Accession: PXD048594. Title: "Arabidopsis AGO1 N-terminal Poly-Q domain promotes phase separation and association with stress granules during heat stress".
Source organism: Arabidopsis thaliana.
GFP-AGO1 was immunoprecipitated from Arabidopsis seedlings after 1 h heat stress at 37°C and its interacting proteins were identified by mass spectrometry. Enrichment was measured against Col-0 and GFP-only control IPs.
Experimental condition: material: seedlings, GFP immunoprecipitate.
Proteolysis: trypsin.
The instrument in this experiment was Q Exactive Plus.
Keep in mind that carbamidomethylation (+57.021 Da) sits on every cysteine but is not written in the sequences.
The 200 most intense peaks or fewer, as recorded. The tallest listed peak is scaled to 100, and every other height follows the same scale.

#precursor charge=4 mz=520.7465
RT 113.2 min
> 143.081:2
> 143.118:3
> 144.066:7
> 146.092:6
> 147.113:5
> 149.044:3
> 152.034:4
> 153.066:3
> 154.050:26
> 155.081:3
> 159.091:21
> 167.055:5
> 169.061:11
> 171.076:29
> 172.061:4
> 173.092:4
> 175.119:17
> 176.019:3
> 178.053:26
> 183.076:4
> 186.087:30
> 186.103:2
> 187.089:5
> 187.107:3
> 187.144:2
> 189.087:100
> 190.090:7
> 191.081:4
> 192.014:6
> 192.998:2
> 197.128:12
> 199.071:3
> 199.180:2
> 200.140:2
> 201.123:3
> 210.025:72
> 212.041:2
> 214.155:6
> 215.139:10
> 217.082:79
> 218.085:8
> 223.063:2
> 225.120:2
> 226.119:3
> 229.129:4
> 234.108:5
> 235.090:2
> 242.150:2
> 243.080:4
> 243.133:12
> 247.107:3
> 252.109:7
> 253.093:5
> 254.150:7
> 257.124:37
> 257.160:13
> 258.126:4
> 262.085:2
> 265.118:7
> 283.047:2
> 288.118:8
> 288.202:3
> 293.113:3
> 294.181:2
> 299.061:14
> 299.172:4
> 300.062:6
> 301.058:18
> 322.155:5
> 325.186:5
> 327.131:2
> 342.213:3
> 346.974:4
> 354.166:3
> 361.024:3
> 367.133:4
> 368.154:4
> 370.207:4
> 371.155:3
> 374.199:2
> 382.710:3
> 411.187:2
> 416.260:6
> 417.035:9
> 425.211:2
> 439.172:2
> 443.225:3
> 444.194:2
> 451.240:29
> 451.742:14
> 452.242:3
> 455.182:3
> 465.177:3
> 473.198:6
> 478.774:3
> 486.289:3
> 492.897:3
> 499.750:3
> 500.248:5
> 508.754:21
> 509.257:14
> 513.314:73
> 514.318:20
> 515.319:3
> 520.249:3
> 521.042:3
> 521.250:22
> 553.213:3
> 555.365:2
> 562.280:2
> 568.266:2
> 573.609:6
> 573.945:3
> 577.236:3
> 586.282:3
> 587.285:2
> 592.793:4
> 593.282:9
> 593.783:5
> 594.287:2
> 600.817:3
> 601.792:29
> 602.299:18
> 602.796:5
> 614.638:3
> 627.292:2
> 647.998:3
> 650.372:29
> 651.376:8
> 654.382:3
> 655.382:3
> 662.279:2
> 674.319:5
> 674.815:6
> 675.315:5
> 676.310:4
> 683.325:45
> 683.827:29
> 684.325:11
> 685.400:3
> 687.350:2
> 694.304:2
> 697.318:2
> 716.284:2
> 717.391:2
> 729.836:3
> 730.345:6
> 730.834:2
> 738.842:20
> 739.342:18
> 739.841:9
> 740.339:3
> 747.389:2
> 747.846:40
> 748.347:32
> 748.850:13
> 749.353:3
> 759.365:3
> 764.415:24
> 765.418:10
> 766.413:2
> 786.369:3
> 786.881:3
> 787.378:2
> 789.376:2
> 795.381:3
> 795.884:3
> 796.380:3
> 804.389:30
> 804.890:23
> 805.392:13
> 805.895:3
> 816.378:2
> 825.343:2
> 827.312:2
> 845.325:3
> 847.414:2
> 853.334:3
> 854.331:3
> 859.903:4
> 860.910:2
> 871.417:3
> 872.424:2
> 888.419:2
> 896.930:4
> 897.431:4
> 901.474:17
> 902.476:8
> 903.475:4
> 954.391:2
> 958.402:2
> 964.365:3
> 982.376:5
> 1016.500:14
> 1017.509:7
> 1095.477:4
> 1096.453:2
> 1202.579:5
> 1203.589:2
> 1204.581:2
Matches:
  SEAGQIEYWDHNHPQLR, 99%
Mods: none
Molecular formula: C91H130N28O29
Fragment ions: 175.12 y1, 288.20 y2, 416.26 y3, 513.31 y4, 257.16 y4(2+), 650.37 y5, 764.42 y6, 382.71 y6(2+), 901.47 y7, 451.24 y7(2+), 1016.50 y8, 508.75 y8(2+), 1202.58 y9, 601.79 y9(2+), 683.33 y10(2+), 747.85 y11(2+), 804.39 y12(2+), 896.93 y14(2+), 217.08 b2, 288.12 b3, 473.20 b5, 586.28 b6, 747.39 y6-NH3, 374.20 y6-NH3(2+), 499.75 y8-H2O(2+), 592.79 y9-H2O(2+), 593.28 y9-NH3(2+), 674.32 y10-H2O(2+), 674.82 y10-NH3(2+), 738.84 y11-H2O(2+), 795.38 y12-H2O(2+), 859.90 y13-NH3(2+), 888.42 y14-NH3(2+), 199.07 b2-H2O, 327.13 b4-H2O, 568.27 b6-H2O, 697.32 b7-H2O, 189.09 a2, 186.09 internal-GQ, 214.16 internal-QI-CO, 215.14 internal-IE-CO, 226.12 internal-PQ, 242.15 internal-QI, 243.13 internal-IE, 252.11 internal-HN, 253.09 internal-DH, 257.12 internal-AGQ, 265.12 internal-EY-CO, 293.11 internal-EY, 299.17 internal-GQI, 367.13 internal-DHN, 370.21 internal-AGQI, 439.17 internal-WDH, 465.18 internal-YWD, 553.21 internal-WDHN, 159.09 Imm-W, 187.09 internal-GQ isotope, 190.09 a2 isotope, 218.09 b2 isotope, 258.13 internal-AGQ isotope, 451.74 y7(2+) isotope, 452.24 y7(2+) 2nd isotope, 509.26 y8(2+) isotope, 514.32 y4 isotope, 515.32 y4 2nd isotope, 593.78 y9-NH3(2+) isotope, 594.29 y9-NH3(2+) 2nd isotope, 602.30 y9(2+) isotope, 602.80 y9(2+) 2nd isotope, 651.38 y5 isotope, 675.32 y10-NH3(2+) isotope, 683.83 y10(2+) isotope, 684.33 y10(2+) 2nd isotope, 739.34 y11-H2O(2+) isotope, 739.84 y11-H2O(2+) 2nd isotope, 740.34 y11-H2O(2+) 3rd isotope, 748.35 y11(2+) isotope, 748.85 y11(2+) 2nd isotope, 749.35 y11(2+) 3rd isotope, 765.42 y6 isotope, 795.88 y12-H2O(2+) isotope, 796.38 y12-H2O(2+) 2nd isotope, 804.89 y12(2+) isotope, 805.39 y12(2+) 2nd isotope, 805.90 y12(2+) 3rd isotope, 897.43 y14(2+) isotope, 902.48 y7 isotope, 903.48 y7 2nd isotope, 1017.51 y8 isotope, 1203.59 y9 isotope